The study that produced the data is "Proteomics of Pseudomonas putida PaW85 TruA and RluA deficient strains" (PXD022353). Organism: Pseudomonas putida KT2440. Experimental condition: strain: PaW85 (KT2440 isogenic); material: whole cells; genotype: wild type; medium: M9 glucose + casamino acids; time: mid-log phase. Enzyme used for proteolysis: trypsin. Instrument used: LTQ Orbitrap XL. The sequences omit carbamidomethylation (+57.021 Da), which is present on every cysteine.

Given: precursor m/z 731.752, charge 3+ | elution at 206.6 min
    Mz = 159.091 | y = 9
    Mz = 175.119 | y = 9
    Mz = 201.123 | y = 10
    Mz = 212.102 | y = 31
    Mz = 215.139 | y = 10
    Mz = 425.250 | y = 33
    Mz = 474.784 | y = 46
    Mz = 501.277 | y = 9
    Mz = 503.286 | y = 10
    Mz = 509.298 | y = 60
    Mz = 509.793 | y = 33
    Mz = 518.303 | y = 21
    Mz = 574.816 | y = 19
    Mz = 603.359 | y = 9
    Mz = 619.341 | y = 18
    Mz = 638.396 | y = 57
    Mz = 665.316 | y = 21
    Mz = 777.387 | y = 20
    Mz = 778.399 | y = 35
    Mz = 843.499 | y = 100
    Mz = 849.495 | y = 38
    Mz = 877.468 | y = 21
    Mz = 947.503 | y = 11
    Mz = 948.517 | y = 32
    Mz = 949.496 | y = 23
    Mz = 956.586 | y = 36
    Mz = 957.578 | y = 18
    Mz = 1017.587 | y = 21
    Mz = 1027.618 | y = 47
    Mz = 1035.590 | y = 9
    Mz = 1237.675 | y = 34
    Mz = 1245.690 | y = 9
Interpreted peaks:
843.499	y7
509.298	b10-H2O^2+
638.396	b6
1027.618	y9
474.784	b9^2+
849.495	b8
956.586	y8
1237.675	b12
509.793	b10-NH3^2+
425.250	b8^2+
212.102	int(PN)
518.303	b10^2+
1017.587	b10-H2O
877.468	y16^2+
574.816	b11-H2O^2+
619.341	b12^2+
503.286	y4
1035.590	b10
1245.690	y11
Peptide call: AIRVPTPNVSMAILNLNLEK 0.90
PTMs: none | Chemical formula: C97H169N27O28S | Calculated mass: 2192.2351 Da | Termini: one end was not made by the enzyme